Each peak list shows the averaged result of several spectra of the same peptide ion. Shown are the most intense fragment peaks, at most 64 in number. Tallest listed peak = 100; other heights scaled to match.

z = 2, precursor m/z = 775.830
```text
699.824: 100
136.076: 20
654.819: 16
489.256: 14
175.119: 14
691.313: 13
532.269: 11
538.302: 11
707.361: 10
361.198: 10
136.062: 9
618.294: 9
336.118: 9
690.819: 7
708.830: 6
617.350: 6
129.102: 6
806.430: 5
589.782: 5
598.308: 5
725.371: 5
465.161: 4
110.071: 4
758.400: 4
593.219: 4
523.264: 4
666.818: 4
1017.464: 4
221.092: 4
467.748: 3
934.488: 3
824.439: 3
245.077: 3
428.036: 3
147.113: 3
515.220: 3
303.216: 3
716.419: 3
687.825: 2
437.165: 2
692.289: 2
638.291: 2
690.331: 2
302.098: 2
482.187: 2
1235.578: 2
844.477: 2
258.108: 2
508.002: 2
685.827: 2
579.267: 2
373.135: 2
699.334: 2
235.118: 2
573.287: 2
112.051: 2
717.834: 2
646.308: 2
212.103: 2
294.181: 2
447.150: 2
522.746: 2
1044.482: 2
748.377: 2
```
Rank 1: [+162.0528]-Y[+79.9663]GDEQVKQWR
P(correct): 99%
Chemical formula: C64H96N17O26P; Monoisotopic mass: 1549.6450 Da; Bonds covered: 7 of 9; Taxon: Escherichia coli
Peak labels:
```text
699.824: 100 n/a
136.076: 20 imm(Y)
654.819: 16 n/a
489.256: 14 y3
175.119: 14 y1
691.313: 13 n/a
532.269: 11 n/a
538.302: 11 n/a
707.361: 10 n/a
361.198: 10 y2
136.062: 9 n/a
618.294: 9 n/a
336.118: 9 n/a
690.819: 7 n/a
708.830: 6 n/a
617.350: 6 y4
129.102: 6 n/a
806.430: 5 n/a
589.782: 5 n/a
598.308: 5 n/a
725.371: 5 n/a
465.161: 4 n/a
110.071: 4 n/a
758.400: 4 n/a
593.219: 4 n/a
523.264: 4 n/a
666.818: 4 n/a
1017.464: 4 n/a
221.092: 4 n/a
467.748: 3 n/a
934.488: 3 n/a
824.439: 3 n/a
245.077: 3 n/a
428.036: 3 n/a
147.113: 3 n/a
515.220: 3 n/a
303.216: 3 n/a
716.419: 3 y5
687.825: 2 n/a
437.165: 2 n/a
692.289: 2 n/a
638.291: 2 n/a
690.331: 2 n/a
302.098: 2 n/a
482.187: 2 n/a
1235.578: 2 n/a
844.477: 2 y6
258.108: 2 n/a
508.002: 2 n/a
685.827: 2 n/a
579.267: 2 n/a
373.135: 2 n/a
699.334: 2 n/a
235.118: 2 n/a
573.287: 2 y9++
112.051: 2 n/a
717.834: 2 n/a
646.308: 2 n/a
212.103: 2 n/a
294.181: 2 n/a
447.150: 2 n/a
522.746: 2 n/a
1044.482: 2 n/a
748.377: 2 n/a
```

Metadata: Biological source: Escherichia coli. Fragmentation was done with HCD.